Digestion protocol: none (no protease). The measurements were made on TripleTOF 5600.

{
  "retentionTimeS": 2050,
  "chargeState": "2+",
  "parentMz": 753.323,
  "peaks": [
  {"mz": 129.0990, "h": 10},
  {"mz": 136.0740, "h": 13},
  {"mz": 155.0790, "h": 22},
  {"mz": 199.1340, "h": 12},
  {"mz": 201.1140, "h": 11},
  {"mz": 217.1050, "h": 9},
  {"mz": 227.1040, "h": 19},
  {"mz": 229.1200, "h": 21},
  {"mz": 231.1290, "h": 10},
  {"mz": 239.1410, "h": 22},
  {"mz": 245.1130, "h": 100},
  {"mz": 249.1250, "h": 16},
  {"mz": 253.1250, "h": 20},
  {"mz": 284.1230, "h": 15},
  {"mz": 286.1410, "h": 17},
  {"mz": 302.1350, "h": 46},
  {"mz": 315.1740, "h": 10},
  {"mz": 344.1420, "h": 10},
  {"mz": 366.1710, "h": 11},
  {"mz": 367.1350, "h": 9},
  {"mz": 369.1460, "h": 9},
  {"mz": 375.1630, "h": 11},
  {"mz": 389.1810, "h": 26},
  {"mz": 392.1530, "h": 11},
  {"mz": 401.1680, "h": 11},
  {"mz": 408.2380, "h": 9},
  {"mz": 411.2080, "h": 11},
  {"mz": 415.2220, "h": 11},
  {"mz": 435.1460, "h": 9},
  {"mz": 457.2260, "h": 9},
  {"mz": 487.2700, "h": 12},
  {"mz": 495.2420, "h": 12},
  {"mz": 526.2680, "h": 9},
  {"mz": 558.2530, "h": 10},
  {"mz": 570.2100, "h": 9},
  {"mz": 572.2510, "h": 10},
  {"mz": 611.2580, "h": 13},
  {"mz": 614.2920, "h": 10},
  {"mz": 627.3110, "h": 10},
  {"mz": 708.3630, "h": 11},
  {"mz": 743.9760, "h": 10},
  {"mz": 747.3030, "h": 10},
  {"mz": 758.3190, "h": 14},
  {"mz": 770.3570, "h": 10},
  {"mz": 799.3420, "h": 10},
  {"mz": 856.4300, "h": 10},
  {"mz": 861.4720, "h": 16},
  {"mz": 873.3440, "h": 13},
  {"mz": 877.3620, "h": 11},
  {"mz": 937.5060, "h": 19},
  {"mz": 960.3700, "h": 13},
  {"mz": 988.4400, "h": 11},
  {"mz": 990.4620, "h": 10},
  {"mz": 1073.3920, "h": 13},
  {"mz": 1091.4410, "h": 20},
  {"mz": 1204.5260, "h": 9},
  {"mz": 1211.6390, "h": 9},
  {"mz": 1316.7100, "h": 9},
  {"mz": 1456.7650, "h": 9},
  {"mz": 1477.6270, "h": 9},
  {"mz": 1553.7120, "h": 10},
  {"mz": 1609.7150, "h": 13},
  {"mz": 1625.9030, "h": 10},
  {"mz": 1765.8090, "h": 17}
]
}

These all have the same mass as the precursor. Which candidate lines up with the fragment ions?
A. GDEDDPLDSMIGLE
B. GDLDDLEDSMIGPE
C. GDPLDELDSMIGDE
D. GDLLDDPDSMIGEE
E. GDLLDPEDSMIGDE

B fits best. In terms of matched b and y ions, the counts are 1 for A, 12 for B, 0 for C, 2 for D and 1 for E.

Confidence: 0.99
Fragment assignments:
mz,ion
227.1040,y2-H2O
245.1130,y2
284.1230,y3-H2O
286.1410,b3
302.1350,y3
344.1420,DLD internal
389.1810,SMIG internal
401.1680,b4
415.2220,y4
457.2260,LDDL internal
611.2580,b6-H2O
758.3190,b7
873.3440,b8
877.3620,y8
960.3700,b9
990.4620,y9
1073.3920,b10-H2O
1091.4410,b10
1204.5260,b11